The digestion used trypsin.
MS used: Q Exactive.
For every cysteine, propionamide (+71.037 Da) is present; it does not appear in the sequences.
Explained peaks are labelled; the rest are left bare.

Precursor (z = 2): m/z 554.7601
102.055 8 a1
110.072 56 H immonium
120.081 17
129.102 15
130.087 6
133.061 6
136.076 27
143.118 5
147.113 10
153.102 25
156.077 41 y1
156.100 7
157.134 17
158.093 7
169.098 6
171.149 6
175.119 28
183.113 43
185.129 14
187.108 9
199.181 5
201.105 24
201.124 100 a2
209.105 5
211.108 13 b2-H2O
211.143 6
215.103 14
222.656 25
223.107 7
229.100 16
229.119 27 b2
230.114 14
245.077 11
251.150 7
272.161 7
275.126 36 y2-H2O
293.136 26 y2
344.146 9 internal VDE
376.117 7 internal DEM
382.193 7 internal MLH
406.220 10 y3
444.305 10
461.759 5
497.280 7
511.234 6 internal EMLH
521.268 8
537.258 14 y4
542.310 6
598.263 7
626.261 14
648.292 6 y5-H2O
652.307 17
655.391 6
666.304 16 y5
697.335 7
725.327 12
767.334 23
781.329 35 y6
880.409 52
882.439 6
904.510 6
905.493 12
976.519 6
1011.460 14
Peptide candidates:
#1 EVVDEMLHH (confidence 0.99)
Modifications: none; Chemical formula: C47H73N13O16S; Error: +3.4 ppm; Intensity explained: 41%; Bonds covered: 7 of 8; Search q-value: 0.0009; Neutral mass: 1107.506 Da